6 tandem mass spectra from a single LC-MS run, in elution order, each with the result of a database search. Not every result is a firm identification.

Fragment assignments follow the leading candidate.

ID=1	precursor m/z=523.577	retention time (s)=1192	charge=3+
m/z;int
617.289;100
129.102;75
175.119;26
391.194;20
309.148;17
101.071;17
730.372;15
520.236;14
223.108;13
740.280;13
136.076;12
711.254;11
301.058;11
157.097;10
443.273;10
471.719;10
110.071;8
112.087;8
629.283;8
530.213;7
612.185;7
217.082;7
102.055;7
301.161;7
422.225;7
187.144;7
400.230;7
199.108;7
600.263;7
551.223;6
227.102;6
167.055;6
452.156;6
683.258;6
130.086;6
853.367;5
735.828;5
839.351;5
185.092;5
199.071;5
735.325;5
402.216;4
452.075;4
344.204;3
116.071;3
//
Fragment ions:
102.055,imm(E)
112.087,imm(R-NH3)
129.102,a2
157.097,b2
175.119,y1
199.071,int ES-H2O
199.108,int PE-CO
217.082,int ES
227.102,int PE
301.161,int GSR
309.148,y5^2
391.194,y3
400.230,b4
402.216,int C(+57.02)KL
452.156,int GSRC(+47.98)
520.236,y4
551.223,b5
600.263,y5-NH3
617.289,y5
683.258,a6
711.254,b6
730.372,y6
735.325,y12^2
735.828,y12^2 M+1
839.351,b7
Peptide candidates:
#1 VGSRC(+47.98)C(+57.02)KLPESER, fairly high, 90%
Formula: C60H105N21O24S2
Explained intensity: 70%

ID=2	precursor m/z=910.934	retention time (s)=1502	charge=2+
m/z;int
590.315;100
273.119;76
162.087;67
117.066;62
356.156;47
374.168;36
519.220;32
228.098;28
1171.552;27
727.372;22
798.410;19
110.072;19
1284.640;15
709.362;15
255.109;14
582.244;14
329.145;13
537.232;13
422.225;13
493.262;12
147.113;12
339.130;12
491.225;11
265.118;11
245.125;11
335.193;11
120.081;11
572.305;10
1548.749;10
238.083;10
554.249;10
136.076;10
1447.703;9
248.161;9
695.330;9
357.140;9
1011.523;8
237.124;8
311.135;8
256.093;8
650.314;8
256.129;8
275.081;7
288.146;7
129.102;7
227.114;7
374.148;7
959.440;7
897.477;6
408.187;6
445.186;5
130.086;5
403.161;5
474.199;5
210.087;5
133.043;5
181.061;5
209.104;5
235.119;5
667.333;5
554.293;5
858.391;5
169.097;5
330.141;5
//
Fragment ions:
110.072,imm(H)
117.066,a1
129.102,y1-H2O
130.086,y1-NH3
133.043,imm(C(cam))
136.076,imm(Y)
147.113,y1
169.097,int PA
209.104,int AH
235.119,int HP
237.124,int TY-CO
245.125,a2
248.161,y2
255.109,b2-H2O
256.093,b2-NH3
256.129,int PAS
265.118,int TY
273.119,b2
275.081,int C(+57.02)N
335.193,y3
356.156,b3-H2O
357.140,b3-NH3
374.148,int C(+57.02)NV
374.168,b3
422.225,y4
445.186,int C(+57.02)NVA
493.262,y5
519.220,b4-H2O
537.232,b4
572.305,y6-H2O
590.315,y6
650.314,b5
709.362,y7-H2O
727.372,y7
798.410,y8
897.477,y9
1011.523,y10
1171.552,y11
1284.640,y12
1447.703,y13
1548.749,y14
Peptide candidates:
#1 (+57.02)-SQTYIC(+57.02)NVAHPASSTK, medium, 75%

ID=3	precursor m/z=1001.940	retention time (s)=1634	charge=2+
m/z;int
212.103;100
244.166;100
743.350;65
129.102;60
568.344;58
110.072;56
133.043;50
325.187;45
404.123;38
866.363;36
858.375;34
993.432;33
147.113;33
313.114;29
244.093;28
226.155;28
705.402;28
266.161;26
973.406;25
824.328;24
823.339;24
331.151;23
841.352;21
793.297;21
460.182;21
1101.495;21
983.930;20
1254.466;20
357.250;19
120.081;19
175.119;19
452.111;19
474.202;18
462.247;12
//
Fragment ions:
110.072,imm(H)
120.081,imm(F)
129.102,y1-H2O
133.043,imm(C(cam))
147.113,y1
212.103,int PN
226.155,y2-H2O
244.093,b2
244.166,y2
266.161,int HK
325.187,int PNL
357.250,y3
404.123,b3
462.247,int HPNL
568.344,y5
705.402,y6
841.352,y7-NH3
858.375,y7
973.406,y8
993.432,precursor-NH3^2
1101.495,y9
Peptide candidates:
#1 NEC(+57.02)FLTHKDDHPNLPK with a calcium ion in place of two protons (+37.947 Da); the site is not settled, fairly high, 90%

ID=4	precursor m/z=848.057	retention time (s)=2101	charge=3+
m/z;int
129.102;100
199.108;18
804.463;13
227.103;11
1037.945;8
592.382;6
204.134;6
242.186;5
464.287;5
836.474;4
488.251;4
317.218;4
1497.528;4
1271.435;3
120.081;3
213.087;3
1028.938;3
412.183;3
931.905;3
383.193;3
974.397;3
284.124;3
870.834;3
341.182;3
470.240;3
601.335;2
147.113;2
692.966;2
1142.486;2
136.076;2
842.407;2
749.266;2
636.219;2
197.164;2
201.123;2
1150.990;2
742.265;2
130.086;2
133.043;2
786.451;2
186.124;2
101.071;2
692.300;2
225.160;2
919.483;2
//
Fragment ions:
101.071,imm(Q)
120.081,imm(F)
129.102,y1-H2O
130.086,y1-NH3
133.043,imm(C(cam))
147.113,y1
186.124,y2-H2O
204.134,y2
225.160,b2-NH3
242.186,b2
284.124,int PDA
317.218,y3
341.182,int PDK
412.183,int PDAQ
464.287,y4
488.251,int PDKF
592.382,y5
601.335,int PDKFL
786.451,y7-H2O
804.463,y7
919.483,y8
931.905,y16^2
1028.938,y18-H2O^2
1037.945,y18^2
1142.486,y20-NH3^2
1150.990,y20^2
Peptide candidates:
#1 LKPEPDAQC(+57.02)AAFQEDPDKFLGK with a calcium ion in place of two protons (+37.947 Da) (unlocalised), low, 40%

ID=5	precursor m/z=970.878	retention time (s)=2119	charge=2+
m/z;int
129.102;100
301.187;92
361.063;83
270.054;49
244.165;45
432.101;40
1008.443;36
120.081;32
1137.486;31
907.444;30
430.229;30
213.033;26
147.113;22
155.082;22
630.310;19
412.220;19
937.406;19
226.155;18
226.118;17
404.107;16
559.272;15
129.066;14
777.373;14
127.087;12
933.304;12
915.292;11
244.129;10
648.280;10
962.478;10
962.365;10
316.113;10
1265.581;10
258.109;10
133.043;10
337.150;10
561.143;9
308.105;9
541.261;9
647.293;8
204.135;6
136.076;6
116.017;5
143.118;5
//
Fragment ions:
116.017,a1
120.081,imm(F)
127.087,int GP-CO
129.066,int GA
129.102,y1-H2O
133.043,imm(C(cam))
147.113,y1
155.082,int GP
226.155,y2-H2O
244.129,int DK
244.165,y2
258.109,int GAE
301.187,y3
308.105,int C(+57.02)F
316.113,int AED
361.063,b3
404.107,a4
412.220,y4-H2O
430.229,y4
432.101,b4
541.261,y5-H2O
559.272,y5
561.143,b5
630.310,y6
777.373,y7
915.292,b8-H2O
933.304,b8
937.406,y8
962.365,precursor-NH3^2
1008.443,y9
1137.486,y10
1265.581,y11
Peptide candidates:
#1 C(+39.99)C(+57.02)GAEDKEAC(+57.02)FAEEGPK, medium, 75%

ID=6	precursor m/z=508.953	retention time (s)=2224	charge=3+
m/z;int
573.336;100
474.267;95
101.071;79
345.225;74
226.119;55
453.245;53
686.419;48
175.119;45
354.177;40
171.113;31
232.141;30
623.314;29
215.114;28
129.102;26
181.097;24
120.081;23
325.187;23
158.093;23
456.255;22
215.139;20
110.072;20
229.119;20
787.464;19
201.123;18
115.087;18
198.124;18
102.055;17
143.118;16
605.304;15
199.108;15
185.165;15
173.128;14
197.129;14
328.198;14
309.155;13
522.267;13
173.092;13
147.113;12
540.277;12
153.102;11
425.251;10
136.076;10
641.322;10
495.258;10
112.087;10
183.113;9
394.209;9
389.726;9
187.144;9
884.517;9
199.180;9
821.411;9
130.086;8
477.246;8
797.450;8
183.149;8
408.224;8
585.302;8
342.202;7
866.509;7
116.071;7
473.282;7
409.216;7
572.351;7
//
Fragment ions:
101.071,a1
102.055,imm(E)
112.087,imm(R-NH3)
143.118,int IG-CO
158.093,y1-NH3
171.113,int IG
175.119,y1
181.097,int TP-H2O
187.144,int TL-CO
197.129,int TL-H2O
198.124,a2
199.108,int TP
201.123,int VE-CO
215.114,y2-NH3
215.139,int TL
226.119,b2
229.119,int VE
232.141,y2
325.187,int PQV
328.198,y3-NH3
342.202,int LVE
345.225,y3
354.177,b3
425.251,a4
453.245,b4
456.255,y4-H2O
474.267,y4
522.267,b5-H2O
540.277,b5
573.336,y5
623.314,b6-H2O
641.322,b6
686.419,y6
787.464,y7
821.411,b8-H2O
866.509,y8-H2O
884.517,y8
Peptide candidates:
#1 (+57.02)-APQVSTPTLVEIGR, medium, 75%

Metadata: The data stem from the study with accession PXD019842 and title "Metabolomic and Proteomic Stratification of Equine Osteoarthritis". Taxonomy: Equus caballus. Cleaved with trypsin. Spectra from Q Exactive.